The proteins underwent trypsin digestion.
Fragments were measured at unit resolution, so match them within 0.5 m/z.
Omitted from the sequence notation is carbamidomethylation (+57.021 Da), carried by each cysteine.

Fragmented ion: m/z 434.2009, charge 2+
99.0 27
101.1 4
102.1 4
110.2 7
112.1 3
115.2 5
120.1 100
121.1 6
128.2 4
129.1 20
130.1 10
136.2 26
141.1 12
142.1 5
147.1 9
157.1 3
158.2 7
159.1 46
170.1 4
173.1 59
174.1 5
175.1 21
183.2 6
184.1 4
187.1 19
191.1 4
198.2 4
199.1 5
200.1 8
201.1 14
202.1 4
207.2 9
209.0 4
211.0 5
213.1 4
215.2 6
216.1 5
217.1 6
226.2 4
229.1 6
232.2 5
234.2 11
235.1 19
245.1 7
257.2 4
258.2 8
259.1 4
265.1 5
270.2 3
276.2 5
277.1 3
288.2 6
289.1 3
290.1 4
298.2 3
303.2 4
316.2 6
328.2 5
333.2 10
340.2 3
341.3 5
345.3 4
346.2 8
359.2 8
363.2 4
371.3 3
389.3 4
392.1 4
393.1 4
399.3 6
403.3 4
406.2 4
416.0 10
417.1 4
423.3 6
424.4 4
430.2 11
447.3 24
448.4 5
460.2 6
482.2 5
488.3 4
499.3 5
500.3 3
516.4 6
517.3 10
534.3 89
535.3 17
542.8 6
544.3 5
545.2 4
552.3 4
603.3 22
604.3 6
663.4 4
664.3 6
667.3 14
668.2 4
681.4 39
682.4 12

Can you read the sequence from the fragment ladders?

Precursor neutral mass is 866.387 Da (m/z 434.2009, charge state 2+).

y series read C-terminus first; origin at water plus a proton (19.018):
y1 175.1: +156.1 = R
y2 232.2: +57.1 = G
y3 333.2: +101.0 = T
y4 447.3: +114.1 = N
y5 534.3: +87.0 = S
y6 681.4: +147.1 = F
From the end of the y ladder to the whole peptide (MH+): 186.0 = a mass that would fit W, or A + D, or E + G, or S + V

b-ion ladder, read starting at the N-terminus, from a single proton (1.007):
b? 187.1: +186.1 = a mass that would fit W, or A + D, or E + G, or S + V
b? 535.3: +348.2 = a stretch that the mass alone does not identify
Interval from the last b ion to the full peptide (MH+ less H2O): 314.1 = a mass that would fit K/Q + W

Putting the steps together: <186.1>FSNTGR. This is not a full sequence.

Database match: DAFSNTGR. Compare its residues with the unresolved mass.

186.1 Da is DA, whose residues add up to 186.064.
Its calculated mass is 866.388 Da, and the precursor gives 866.387.

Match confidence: 99%
Assigned peaks: {"120.1": "F immonium", "157.1": "y1-18", "158.2": "y1-17", "159.1": "a2", "175.1": "y1", "187.1": "b2", "232.2": "y2", "333.2": "y3", "430.2": "y4-17", "447.3": "y4", "448.4": "y4 isotope", "517.3": "b5-18 or y5-17", "534.3": "y5", "535.3": "b5", "664.3": "y6-17", "681.4": "y6", "682.4": "y6 isotope"}